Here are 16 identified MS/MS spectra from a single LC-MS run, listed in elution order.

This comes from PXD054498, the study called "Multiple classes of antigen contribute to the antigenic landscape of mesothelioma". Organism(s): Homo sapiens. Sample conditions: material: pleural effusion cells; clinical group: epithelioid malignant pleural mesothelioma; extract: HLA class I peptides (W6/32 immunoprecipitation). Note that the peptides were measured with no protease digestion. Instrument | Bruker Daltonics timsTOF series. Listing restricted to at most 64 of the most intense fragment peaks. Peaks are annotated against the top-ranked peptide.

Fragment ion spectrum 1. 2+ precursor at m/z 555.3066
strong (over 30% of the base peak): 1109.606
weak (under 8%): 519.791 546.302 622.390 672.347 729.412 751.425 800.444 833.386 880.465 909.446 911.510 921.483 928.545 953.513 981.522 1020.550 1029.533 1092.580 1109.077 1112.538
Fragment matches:
546.302 prec-H2O^2
622.390 y5
729.412 b6
751.425 y6
800.444 b7
880.465 y7
911.510 b8-NH3
928.545 b8
981.522 y8
1109.606 prec
ID: KTEELKAKY
Assignment confidence: fairly high, 90%
Alternative assignments: nothing close
Formula: C50H84N12O16
Calculated mass: 1108.6128 Da
Bonds covered: 7 of 8
Order taken from the database: L5-K6

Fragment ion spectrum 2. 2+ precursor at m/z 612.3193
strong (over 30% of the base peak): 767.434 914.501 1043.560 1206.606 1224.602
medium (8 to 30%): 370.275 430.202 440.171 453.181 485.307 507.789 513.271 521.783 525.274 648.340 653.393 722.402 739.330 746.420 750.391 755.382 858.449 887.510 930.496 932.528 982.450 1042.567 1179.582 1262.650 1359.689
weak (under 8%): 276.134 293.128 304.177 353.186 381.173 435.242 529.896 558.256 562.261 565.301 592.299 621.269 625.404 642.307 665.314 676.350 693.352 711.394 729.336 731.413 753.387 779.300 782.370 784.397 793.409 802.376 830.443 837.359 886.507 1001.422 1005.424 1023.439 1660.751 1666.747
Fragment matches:
370.275 b3
430.202 int(PANF)
440.171 y3-NH3
485.307 b4
513.271 b9-NH3^2
521.783 b9^2
558.256 int(PANFQ)
625.404 a6
653.393 b6
739.330 y6
750.391 b7-NH3
767.434 b7
837.359 y7-NH3
886.507 a8
914.501 b8
982.450 y8
1042.567 b9
ID: KLKDPANFQY
Assignment confidence: high, 99%
Alternative assignments: nothing close
Formula: C57H86N14O16
Calculated mass: 1222.6346 Da
Bonds covered: 7 of 9
Order taken from the database: K1-L2, P5-A6

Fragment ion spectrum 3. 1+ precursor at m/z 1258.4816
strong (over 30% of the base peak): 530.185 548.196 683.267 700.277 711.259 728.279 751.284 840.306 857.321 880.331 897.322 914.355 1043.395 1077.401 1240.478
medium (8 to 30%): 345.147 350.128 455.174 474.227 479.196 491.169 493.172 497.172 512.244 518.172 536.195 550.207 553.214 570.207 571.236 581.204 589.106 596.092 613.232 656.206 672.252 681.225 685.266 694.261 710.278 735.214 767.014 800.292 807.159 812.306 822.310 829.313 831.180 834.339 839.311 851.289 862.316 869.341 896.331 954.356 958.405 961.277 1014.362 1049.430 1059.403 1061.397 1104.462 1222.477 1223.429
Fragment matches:
345.147 y2
350.128 int(YEG)
548.196 b5-NH3
694.261 y5
700.277 a6
710.278 b6-H2O
711.259 b6-NH3
728.279 b6
751.284 y6
839.311 b7-H2O
840.306 b7-NH3
857.321 b7
862.316 y7-H2O
880.331 y7
896.331 b8-H2O
897.322 b8-NH3
914.355 b8
1043.395 y8
1059.403 b9-H2O
1077.401 b9
1240.478 prec-H2O
ID: QSYEGYEGYY
Assignment confidence: high, 99%
Alternative assignments: nothing close
Formula: C58H71N11O21
Calculated mass: 1257.4826 Da
Bonds covered: 8 of 9
Order taken from the database: Q1-S2

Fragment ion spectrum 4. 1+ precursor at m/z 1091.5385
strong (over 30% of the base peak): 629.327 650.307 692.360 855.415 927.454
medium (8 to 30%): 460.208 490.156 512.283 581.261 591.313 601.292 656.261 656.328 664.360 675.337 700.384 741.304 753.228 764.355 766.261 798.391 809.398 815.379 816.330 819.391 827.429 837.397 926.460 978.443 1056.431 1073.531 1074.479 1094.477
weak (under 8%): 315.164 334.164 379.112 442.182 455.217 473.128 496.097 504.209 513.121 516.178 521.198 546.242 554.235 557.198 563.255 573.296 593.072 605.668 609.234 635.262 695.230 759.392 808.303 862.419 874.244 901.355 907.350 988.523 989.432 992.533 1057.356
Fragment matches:
315.164 int(GEK)
334.164 b3
573.296 b5-H2O
591.313 b5
629.327 y5
664.360 a6
675.337 b6-NH3
692.360 b6
815.379 y7
827.429 a7
837.397 b7-H2O
855.415 b7
926.460 b8
978.443 y8
1073.531 prec-H2O
1074.479 prec-NH3
ID: IYGEKTYAF
Assignment confidence: high, 99%
Alternative assignments: nothing close
Formula: C53H74N10O15
Calculated mass: 1090.5335 Da
Bonds covered: 8 of 8
Order taken from the database: none

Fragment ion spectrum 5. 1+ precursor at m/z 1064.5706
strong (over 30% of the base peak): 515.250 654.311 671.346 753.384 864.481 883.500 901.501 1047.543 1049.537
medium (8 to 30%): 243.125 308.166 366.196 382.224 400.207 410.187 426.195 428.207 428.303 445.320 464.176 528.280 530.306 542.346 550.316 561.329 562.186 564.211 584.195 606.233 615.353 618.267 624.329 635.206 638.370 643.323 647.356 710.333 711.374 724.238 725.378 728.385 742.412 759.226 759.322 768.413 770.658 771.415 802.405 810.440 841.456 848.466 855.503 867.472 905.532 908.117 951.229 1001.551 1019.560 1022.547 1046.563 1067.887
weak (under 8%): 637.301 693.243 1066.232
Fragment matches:
410.187 b4-H2O
428.207 b4
515.250 b5
550.316 y4
654.311 b6-NH3
671.346 b6
753.384 b7-NH3
855.503 a8
864.481 y7
883.500 b8
1046.563 prec-H2O
1047.543 prec-NH3
ID: AENISRVLY
Assignment confidence: high, 99%
Alternative assignments: nothing close
Formula: C47H77N13O15
Calculated mass: 1063.5662 Da
Bonds covered: 5 of 8
Order taken from the database: A1-E2, N3-I4, V7-L8

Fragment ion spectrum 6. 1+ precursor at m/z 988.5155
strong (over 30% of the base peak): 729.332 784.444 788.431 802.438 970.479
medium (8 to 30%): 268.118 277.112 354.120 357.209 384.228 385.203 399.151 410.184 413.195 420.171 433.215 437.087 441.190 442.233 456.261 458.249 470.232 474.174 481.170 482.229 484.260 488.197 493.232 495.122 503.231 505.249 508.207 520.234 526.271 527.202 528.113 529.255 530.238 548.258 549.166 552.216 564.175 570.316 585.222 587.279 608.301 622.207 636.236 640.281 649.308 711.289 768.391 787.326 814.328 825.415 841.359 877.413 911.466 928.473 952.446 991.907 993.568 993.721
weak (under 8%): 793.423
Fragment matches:
357.209 a4
385.203 b4
484.260 b5
505.249 y4
587.279 y5-NH3
784.444 b8
788.431 y7
970.479 prec-H2O
ID: AELAVGSRW
Assignment confidence: high, 99%
Alternative assignments: nothing close
Formula: C44H69N13O13
Calculated mass: 987.5138 Da
Bonds covered: 4 of 8
Order taken from the database: A1-E2, L3-A4, G6-R8

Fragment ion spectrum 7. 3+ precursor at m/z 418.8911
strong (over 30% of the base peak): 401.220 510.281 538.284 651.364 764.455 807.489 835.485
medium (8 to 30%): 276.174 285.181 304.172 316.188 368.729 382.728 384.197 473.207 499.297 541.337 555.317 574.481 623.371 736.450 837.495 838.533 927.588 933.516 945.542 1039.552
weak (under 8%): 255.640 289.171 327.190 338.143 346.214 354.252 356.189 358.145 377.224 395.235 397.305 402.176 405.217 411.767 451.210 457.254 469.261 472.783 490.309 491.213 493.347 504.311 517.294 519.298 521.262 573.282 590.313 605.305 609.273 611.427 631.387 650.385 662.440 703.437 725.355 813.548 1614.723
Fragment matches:
276.174 a2
304.172 b2
382.728 b6^2
384.197 b3-NH3
401.220 b3
402.176 y3-H2O
473.207 y4-H2O
491.213 y4
510.281 a4
521.262 b4-NH3
538.284 b4
623.371 a5
651.364 b5
736.450 a6
764.455 b6
807.489 a7
835.485 b7
ID: RFPHLLAHTY
Assignment confidence: high, 99%
Alternative assignments: nothing close
Formula: C60H87N17O13
Calculated mass: 1253.6669 Da
Bonds covered: 6 of 9
Order taken from the database: R1-F2, H8-Y10

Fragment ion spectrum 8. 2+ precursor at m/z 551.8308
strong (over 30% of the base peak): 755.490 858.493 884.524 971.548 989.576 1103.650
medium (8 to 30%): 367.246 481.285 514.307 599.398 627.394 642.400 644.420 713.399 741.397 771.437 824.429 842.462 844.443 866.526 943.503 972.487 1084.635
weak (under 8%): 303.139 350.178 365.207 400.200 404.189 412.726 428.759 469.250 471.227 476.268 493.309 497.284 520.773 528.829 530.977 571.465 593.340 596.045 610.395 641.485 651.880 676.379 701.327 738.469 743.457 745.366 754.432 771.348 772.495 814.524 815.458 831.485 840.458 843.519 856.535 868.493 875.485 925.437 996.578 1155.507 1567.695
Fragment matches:
367.246 b3
476.268 y4
497.284 b4-NH3
514.307 b4
599.398 a5
627.394 b5
642.400 int(PRFIK)
738.469 b6-NH3
755.490 b6
771.437 int(PRFIKE)
856.535 a7
866.526 b7-H2O
875.485 y7-NH3
884.524 b7
971.548 b8
989.576 y8
ID: IPRFIKESL
Assignment confidence: high, 99%
Alternative assignments: nothing close
Formula: C52H87N13O13
Calculated mass: 1101.6546 Da
Bonds covered: 7 of 8
Order taken from the database: P2-R3

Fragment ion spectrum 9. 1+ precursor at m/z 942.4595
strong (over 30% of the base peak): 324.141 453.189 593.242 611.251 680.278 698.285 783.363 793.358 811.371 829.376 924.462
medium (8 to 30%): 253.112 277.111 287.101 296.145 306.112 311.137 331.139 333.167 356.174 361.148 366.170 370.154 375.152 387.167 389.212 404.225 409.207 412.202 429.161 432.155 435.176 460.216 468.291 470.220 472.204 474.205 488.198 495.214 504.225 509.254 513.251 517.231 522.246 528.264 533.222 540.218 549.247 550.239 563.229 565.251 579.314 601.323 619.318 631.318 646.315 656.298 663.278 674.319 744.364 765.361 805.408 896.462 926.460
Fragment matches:
296.145 a2
324.141 b2
375.152 int(ESAS)
453.189 b3
540.218 b4
593.242 b5-H2O
601.323 y6-H2O
611.251 b5
619.318 y6
680.278 b6-H2O
698.285 b6
793.358 b7-H2O
805.408 y7
811.371 b7
924.462 prec-H2O
ID: HWESASLL
Assignment confidence: high, 99%
Alternative assignments: nothing close
Formula: C43H63N11O13
Calculated mass: 941.4607 Da
Bonds covered: 7 of 7
Order taken from the database: none

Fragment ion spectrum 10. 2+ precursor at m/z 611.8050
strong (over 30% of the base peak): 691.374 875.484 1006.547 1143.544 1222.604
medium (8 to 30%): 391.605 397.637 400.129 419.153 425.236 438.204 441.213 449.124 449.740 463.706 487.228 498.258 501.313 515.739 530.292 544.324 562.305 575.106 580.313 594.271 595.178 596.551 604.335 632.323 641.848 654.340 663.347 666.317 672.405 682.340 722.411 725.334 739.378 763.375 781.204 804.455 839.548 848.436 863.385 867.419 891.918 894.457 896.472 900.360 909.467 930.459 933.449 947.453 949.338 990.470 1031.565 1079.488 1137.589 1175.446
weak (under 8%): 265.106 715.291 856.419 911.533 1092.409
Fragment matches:
419.153 b4
604.335 y5
691.374 y6
804.455 y7
848.436 b8
875.484 y8
930.459 b9-NH3
947.453 b9
1006.547 y9
1222.604 prec
ID: SEMAISKTVAW
Assignment confidence: high, 99%
Alternative assignments: nothing close
Formula: C54H87N13O17S
Calculated mass: 1221.6064 Da
Bonds covered: 7 of 10
Order taken from the database: S1-E2, K7-T8, A10-W11

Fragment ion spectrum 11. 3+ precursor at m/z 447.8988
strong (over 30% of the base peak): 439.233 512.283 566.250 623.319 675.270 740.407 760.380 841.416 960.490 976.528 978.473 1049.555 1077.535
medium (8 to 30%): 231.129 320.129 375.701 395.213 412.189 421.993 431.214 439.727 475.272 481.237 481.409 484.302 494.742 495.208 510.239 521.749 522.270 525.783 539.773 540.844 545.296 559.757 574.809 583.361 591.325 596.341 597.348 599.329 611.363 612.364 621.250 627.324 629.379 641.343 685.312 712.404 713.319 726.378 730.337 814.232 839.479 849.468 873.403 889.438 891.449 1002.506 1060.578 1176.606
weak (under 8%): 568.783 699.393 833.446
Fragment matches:
320.129 b3-H2O
495.208 int(EHLD)
566.250 b5
627.324 y10-NH3^2
629.379 y5
713.319 b6
841.416 b7
891.449 y7
978.473 b8
1049.555 a9
1077.535 b9
1176.606 b10
ID: AEHLDFKHVVF
Assignment confidence: high, 99%
Alternative assignments: nothing close
Formula: C64H92N16O16
Calculated mass: 1340.6877 Da
Bonds covered: 7 of 10
Order taken from the database: A1-L4

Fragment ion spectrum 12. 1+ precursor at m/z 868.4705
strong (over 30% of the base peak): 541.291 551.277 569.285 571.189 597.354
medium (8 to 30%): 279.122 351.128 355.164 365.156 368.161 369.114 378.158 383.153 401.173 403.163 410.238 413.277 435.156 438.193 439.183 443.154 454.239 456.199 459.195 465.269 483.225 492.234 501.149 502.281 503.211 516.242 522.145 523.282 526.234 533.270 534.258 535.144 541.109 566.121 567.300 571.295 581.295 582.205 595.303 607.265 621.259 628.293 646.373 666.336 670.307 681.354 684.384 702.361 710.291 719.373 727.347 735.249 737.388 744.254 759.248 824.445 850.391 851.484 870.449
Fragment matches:
438.193 b5-H2O
456.199 b5
541.291 a6
551.277 b6-H2O
569.285 b6
597.354 y6
666.336 b7
684.384 y7
ID: SPSPSLPAL
Assignment confidence: high, 99%
Alternative assignments: nothing close
Formula: C39H65N9O13
Calculated mass: 867.4702 Da
Bonds covered: 5 of 8
Order taken from the database: S1-P2, P4-S5, A8-L9

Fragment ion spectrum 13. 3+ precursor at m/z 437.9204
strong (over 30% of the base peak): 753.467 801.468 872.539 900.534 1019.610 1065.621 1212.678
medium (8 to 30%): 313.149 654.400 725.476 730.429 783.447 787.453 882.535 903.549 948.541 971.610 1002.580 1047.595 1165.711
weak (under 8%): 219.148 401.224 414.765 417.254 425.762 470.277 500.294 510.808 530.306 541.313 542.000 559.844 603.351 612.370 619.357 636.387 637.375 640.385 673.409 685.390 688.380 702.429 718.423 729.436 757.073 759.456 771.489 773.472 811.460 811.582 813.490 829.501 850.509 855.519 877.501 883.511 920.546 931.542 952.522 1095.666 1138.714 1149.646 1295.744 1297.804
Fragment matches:
219.148 a2
313.149 y2
470.277 int(NRAK)
500.294 b9^2
612.370 b5-H2O
811.460 b7-H2O
829.501 b7
872.539 a8
882.535 b8-H2O
883.511 b8-NH3
900.534 b8
952.522 y8
1065.621 y9
1212.678 y10
ID: VFLNRAKAVFF
Assignment confidence: high, 99%
Alternative assignments: nothing close
Formula: C65H98N16O13
Calculated mass: 1310.7499 Da
Bonds covered: 6 of 10
Order taken from the database: N4-K7

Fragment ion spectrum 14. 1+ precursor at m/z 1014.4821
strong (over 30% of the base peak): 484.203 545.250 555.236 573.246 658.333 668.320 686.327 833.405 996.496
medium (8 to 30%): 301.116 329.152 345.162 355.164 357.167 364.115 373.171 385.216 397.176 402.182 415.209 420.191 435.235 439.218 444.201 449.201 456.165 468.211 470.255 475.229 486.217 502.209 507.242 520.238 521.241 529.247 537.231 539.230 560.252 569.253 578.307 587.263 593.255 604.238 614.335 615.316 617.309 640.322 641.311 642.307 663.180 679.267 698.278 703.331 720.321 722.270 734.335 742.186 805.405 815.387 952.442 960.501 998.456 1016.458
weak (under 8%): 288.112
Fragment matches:
329.152 y2
355.164 b4-H2O
373.171 b4
484.203 b5-H2O
502.209 b5
545.250 a6
555.236 b6-H2O
573.246 b6
642.307 y5
658.333 a7
668.320 b7-H2O
686.327 b7
805.405 a8
815.387 b8-H2O
833.405 b8
ID: SEGVEALFY
Assignment confidence: fairly high, 90%
Alternative assignments: nothing close
Formula: C47H67N9O16
Calculated mass: 1013.4706 Da
Bonds covered: 5 of 8
Order taken from the database: S1-V4

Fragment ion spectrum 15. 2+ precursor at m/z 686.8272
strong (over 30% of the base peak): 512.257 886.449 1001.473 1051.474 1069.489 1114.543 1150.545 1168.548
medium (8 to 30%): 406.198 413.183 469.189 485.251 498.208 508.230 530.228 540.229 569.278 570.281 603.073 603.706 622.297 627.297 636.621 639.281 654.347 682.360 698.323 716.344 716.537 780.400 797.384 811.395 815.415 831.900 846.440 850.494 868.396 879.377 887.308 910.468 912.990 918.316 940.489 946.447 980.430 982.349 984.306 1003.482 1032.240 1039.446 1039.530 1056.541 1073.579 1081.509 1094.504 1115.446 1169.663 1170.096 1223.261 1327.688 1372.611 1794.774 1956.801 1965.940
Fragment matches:
413.183 int(FHGA)
469.189 b4-H2O
540.229 b5-H2O
569.278 y5
622.297 y11^2
639.281 b6-H2O
716.344 y6
815.415 y7
886.449 y8
980.430 b9-H2O
1001.473 y9
1051.474 b10-H2O
1069.489 b10
1114.543 y10
1150.545 b11-H2O
1168.548 b11
ID: EEIDAVFHGAVW
Assignment confidence: high, 99%
Alternative assignments: nothing close
Formula: C64H89N15O19
Calculated mass: 1371.6459 Da
Bonds covered: 9 of 11
Order taken from the database: H8-A10

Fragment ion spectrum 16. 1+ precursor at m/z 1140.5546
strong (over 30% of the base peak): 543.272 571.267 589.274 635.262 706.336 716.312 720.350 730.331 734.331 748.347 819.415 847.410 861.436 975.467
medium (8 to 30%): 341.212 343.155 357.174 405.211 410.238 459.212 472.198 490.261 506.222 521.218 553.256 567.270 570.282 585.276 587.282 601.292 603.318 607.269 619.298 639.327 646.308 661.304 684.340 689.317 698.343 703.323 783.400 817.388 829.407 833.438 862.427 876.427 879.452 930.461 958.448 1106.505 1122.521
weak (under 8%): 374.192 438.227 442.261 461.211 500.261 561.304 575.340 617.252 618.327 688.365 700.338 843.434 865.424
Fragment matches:
357.174 int(ELGG)
405.211 int(YLQ)
472.198 b5
543.272 a6
553.256 b6-H2O
570.282 y4
571.267 b6
706.336 a7
716.312 b7-H2O
734.331 b7
783.400 y7
819.415 a8
829.407 b8-H2O
847.410 b8
879.452 y8-NH3
958.448 b9-NH3
975.467 b9
1122.521 prec-H2O
ID: DELGGVYLQF
Assignment confidence: high, 99%
Alternative assignments: nothing close
Formula: C53H77N11O17
Calculated mass: 1139.5499 Da
Bonds covered: 6 of 9
Order taken from the database: D1-L3